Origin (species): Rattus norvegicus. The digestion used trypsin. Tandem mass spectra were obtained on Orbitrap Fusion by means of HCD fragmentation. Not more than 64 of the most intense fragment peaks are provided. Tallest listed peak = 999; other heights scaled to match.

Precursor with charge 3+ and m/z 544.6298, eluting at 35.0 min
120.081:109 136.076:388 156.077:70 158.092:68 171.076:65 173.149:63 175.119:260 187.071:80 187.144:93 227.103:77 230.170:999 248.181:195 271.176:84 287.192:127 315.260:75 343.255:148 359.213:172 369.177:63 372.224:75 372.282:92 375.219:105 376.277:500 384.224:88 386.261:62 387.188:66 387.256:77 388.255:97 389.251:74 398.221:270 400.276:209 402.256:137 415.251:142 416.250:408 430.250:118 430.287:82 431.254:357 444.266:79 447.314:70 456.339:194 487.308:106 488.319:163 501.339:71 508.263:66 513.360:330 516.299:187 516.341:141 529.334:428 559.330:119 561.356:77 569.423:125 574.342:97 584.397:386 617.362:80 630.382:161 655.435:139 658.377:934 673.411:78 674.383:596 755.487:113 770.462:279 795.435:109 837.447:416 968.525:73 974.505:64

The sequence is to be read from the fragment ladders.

Neutral mass 1630.868 Da (precursor m/z 544.6298, 3+).

The y-ion series, read from the C-terminus, with a start of 19.018 (water plus a proton):
y1 175.119: +156.101 = R
y3 389.251: +214.132 = a gap consistent with L/I + T
y4 488.319: +99.068 = V
y5 617.362: +129.043 = E
y6 674.383: +57.021 = G
y7 837.447: +163.064 = Y
y8 974.505: +137.058 = H
Delta mass, final y ion to intact peptide (MH+): 657.37 = an unresolved gap

We read the b series from the N-terminus, starting from a proton (1.007):
b1 416.250: +415.243 = W with the terminal +229.16
b2 529.334: +113.084 = L/I
b3 658.377: +129.043 = E
b4 795.435: +137.058 = H

From these steps alone: [TMT6plex]-WLEHYGEV[gap 214.132]R. L is written for L/I.

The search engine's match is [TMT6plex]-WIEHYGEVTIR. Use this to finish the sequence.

214.132 Da is TI, whose residues add up to 214.132.
Its calculated mass is 1630.867 Da, and the precursor gives 1630.868.

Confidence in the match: 0.99
Marked peaks: 175.119 is y1 +R; 389.251 is y3 +TI; 488.319 is y4 +V; 617.362 is y5 +E; 674.383 is y6 +G; 837.447 is y7 +Y; 974.505 is y8 +H; 416.250 is b1 +[TMT6plex]-W; 529.334 is b2 +I; 658.377 is b3 +E; 795.435 is b4 +H; 398.221 is b4²⁺; 508.263 is b6²⁺ +YG; 158.092 is y1-NH3; 271.176 is y2-NH3; 372.224 is y3-NH3; 388.255 is a1; 501.339 is a2; 630.382 is a3; 187.071 is internal GE; 387.188 is internal GEVT; 136.076 is immonium Y; 230.170 is tag ion